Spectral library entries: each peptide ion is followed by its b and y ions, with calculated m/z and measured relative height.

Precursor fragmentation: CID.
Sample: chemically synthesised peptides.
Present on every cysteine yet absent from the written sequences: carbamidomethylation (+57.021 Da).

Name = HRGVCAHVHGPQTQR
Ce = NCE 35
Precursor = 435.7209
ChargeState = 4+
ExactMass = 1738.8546
147.587, Intensität 0.018 <b2++>
175.119, Intensität 0.086 <y1>
176.098, Intensität 0.035 <b3++>
202.616, Intensität 0.008 <y3++>
204.101, Intensität 0.004 <b5+++>
225.632, Intensität 0.037 <b4++>
266.646, Intensität 0.041 <y4++>
273.466, Intensität 0.017 <b7+++>
275.144, Intensität 0.002 <y7+++>
294.167, Intensität 0.036 <b2>
303.178, Intensität 0.114 <y2>
305.648, Intensität 0.268 <b5++>
306.489, Intensität 0.179 <b8+++>
308.167, Intensität 0.023 <y8+++>
315.172, Intensität 0.404 <y5++>
341.166, Intensität 0.184 <b6++>
343.683, Intensität 0.762 <y6++>
351.189, Intensität 0.027 <b3>
352.175, Intensität 0.634 <b9+++>
353.853, Intensität 0.093 <y9+++>
371.182, Intensität 0.549 <b10+++>
377.532, Intensität 0.054 <y10+++>
403.533, Intensität 0.165 <b11+++>
404.225, Intensität 0.792 <y3>
409.696, Intensität 1.000 <b7++>
412.212, Intensität 0.376 <y7++>
430.876, Intensität 0.026 <y11+++>
446.220, Intensität 0.266 <b12+++>
450.257, Intensität 0.070 <b4>
459.230, Intensität 0.429 <b8++>
461.746, Intensität 0.138 <y8++>
463.898, Intensität 0.001 <y12+++>
479.902, Intensität 0.048 <b13+++>
482.905, Intensität 0.031 <y13+++>
527.759, Intensität 0.939 <b9++>
530.276, Intensität 0.228 <y9++>
532.284, Intensität 0.390 <y4>
534.939, Intensität 0.141 <y14+++>
556.270, Intensität 0.451 <b10++>
565.794, Intensität 0.240 <y10++>
604.796, Intensität 0.045 <b11++>
610.288, Intensität 0.004 <b5>
629.337, Intensität 0.262 <y5>
645.810, Intensität 0.115 <y11++>
668.826, Intensität 0.094 <b12++>
681.325, Intensität 0.088 <b6>
686.358, Intensität 0.558 <y6>
695.344, Intensität 0.014 <y12++>
719.349, Intensität 0.008 <b13++>
723.855, Intensität 0.028 <y13++>
783.379, Intensität 0.001 <b14++>
801.905, Intensität 0.001 <y14++>
818.384, Intensität 0.069 <b7>
823.417, Intensität 0.070 <y7>
917.452, Intensität 0.220 <b8>
922.485, Intensität 0.010 <y8>
1054.511, Intensität 0.001 <b9>
1130.581, Intensität 0.001 <y10>
END

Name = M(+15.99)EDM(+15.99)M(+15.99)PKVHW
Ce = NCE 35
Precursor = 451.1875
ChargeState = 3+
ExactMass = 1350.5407
205.097, Intensität 0.705 <y1>
221.116, Intensität 0.102 <y3++>
277.085, Intensität 0.271 <b2>
285.163, Intensität 0.027 <y4++>
333.690, Intensität 0.241 <y5++>
342.156, Intensität 0.152 <y2>
392.112, Intensität 0.267 <b3>
407.207, Intensität 0.327 <y6++>
441.224, Intensität 0.099 <y3>
456.169, Intensität 0.034 <b7++>
480.725, Intensität 0.786 <y7++>
505.703, Intensität 0.092 <b8++>
538.239, Intensität 0.962 <y8++>
539.148, Intensität 0.676 <b4>
569.319, Intensität 0.109 <y4>
574.233, Intensität 1.000 <b9++>
602.760, Intensität 0.500 <y9++>
666.372, Intensität 0.084 <y5>
686.183, Intensität 0.043 <b5>
783.236, Intensität 0.017 <b6>
813.408, Intensität 0.046 <y6>
911.331, Intensität 0.004 <b7>
960.443, Intensität 0.004 <y7>
1010.399, Intensität 0.007 <b8>
END

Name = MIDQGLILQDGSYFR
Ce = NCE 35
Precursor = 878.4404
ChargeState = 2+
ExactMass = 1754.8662
245.132, Intensität 0.001 <b2>
322.187, Intensität 0.074 <y2>
360.159, Intensität 0.029 <b3>
485.251, Intensität 0.109 <y3>
488.217, Intensität 0.036 <b4>
545.239, Intensität 0.037 <b5>
549.783, Intensität 0.002 <y9++>
572.283, Intensität 0.061 <y4>
606.325, Intensität 0.008 <y10++>
629.304, Intensität 0.319 <y5>
634.835, Intensität 0.010 <y11++>
658.323, Intensität 0.183 <b6>
698.865, Intensität 0.108 <y12++>
744.331, Intensität 0.349 <y6>
756.378, Intensität 0.185 <y13++>
771.407, Intensität 0.379 <b7>
812.920, Intensität 0.023 <y14++>
872.390, Intensität 0.047 <y7>
884.491, Intensität 0.033 <b8>
985.474, Intensität 1.000 <y8>
1012.550, Intensität 0.150 <b9>
1098.558, Intensität 0.478 <y9>
1127.577, Intensität 0.109 <b10>
1184.598, Intensität 0.024 <b11>
1211.642, Intensität 0.067 <y10>
1268.663, Intensität 0.186 <y11>
1271.630, Intensität 0.064 <b12>
1396.722, Intensität 0.029 <y12>
1434.693, Intensität 0.053 <b13>
1511.749, Intensität 0.054 <y13>
1581.762, Intensität 0.055 <b14>
1624.833, Intensität 0.001 <y14>
END